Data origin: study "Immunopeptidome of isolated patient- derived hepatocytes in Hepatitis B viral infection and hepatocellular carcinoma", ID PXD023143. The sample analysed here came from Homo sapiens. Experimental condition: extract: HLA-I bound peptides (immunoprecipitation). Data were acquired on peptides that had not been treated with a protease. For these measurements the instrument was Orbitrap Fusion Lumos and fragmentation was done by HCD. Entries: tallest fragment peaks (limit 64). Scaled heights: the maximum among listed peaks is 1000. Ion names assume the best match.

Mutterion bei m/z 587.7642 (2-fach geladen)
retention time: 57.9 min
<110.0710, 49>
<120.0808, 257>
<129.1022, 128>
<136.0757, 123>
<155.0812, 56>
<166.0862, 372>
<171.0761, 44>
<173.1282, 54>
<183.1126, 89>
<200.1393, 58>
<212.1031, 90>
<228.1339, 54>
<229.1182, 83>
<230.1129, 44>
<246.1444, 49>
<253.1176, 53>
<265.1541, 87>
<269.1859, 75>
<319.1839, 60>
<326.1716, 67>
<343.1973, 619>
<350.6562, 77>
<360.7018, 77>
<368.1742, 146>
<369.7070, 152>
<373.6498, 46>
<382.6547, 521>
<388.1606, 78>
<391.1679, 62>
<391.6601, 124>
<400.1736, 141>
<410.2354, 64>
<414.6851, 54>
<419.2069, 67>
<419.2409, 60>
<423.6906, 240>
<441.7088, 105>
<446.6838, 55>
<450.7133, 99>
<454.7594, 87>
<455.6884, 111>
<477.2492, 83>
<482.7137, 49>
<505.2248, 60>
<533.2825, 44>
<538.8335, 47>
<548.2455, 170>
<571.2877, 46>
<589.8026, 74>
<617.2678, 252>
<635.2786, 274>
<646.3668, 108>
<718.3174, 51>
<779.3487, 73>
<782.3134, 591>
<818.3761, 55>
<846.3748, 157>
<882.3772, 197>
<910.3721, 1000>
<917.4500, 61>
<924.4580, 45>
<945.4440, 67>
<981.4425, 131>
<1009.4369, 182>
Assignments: 166.0862 [y1], 265.1541 [y2], 419.2069 [b3], 548.2455 [b4], 635.2786 [b5], 782.3134 [b6], 391.6601 [b6++], 910.3721 [b7], 455.6884 [b7++], 1009.4369 [b8], 505.2248 [b8++], 617.2678 [b5-H2O], 718.3174 [b6-CH4SO], 382.6547 [b6-H2O++], 846.3748 [b7-CH4SO], 446.6838 [b7-H2O++], 945.4440 [b8-CH4SO], 882.3772 [a7], 981.4425 [a8], 200.1393 [int. QV-CO], 228.1339 [int. QV], 120.0808 [immonium F]
Putative peptide: RFDESM(ox)QVF (99%)
Mods: oxidation on M6; Explained intensity: 56%; Backbone bonds with an ion: 6 of 8; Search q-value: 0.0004; Source protein: Vam6/Vps39-like protein (VPS39, Q96JC1); Location: 361-369; Measured neutral mass: 1173.514 Da